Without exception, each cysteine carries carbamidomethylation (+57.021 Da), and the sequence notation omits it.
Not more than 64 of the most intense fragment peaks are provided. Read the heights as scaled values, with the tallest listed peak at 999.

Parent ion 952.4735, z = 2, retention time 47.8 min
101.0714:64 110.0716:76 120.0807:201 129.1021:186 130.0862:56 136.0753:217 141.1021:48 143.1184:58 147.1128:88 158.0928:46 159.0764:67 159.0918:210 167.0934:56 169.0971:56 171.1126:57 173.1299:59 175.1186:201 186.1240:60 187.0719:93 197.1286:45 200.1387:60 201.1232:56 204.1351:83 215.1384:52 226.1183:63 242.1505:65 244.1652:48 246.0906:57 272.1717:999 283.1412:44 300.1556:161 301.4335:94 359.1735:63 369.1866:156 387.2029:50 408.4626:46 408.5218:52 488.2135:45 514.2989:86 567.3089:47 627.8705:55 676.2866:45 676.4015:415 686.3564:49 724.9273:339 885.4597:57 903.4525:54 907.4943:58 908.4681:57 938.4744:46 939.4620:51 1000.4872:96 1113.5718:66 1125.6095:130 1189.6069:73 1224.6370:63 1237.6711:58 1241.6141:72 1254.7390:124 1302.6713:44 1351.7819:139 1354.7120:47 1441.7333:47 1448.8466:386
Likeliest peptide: DALYSLQLDQAWLDPR, probability 90%
Mods: none | Precursor mass error: -7.9 ppm | Share of listed intensity explained: 39% | Cleavages seen: 12 of 15 | Source protein: Semaphorin 3G (SEMA3G, A0A9L0TEJ5) | Location: 74-89 | Measured neutral mass: 1902.932 Da | Residues whose order the peaks leave open: D1-A2, Q10-A11, W12-L13
Peak identities:
  101.0714 immonium Q
  136.0753 immonium Y
  158.0928 y1-NH3
  159.0764 a2
  159.0918 immonium W
  175.1186 y1
  187.0719 b2
  272.1717 y2
  300.1556 b3
  369.1866 y3-H2O
  387.2029 y3
  686.3564 y5
  885.4597 y7
  1000.4872 y8
  1113.5718 y9
  1241.6141 y10
  1354.7120 y11
  1441.7333 y12

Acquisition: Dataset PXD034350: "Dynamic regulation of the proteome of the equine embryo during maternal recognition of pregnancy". This sample is of Equus caballus origin. Embryo samples concentrated on 10K Amicon filters, short SDS-PAGE, in-gel reduction, alkylation, LysC and trypsin digestion; nano-LC on a 50 cm C18 EasySpray column coupled to a Q Exactive HF-X, data-dependent acquisition, MaxQuant analysis. Recorded for this sample: material: embryo (conceptus). Digest: trypsin. Fragmentation technique: HCD.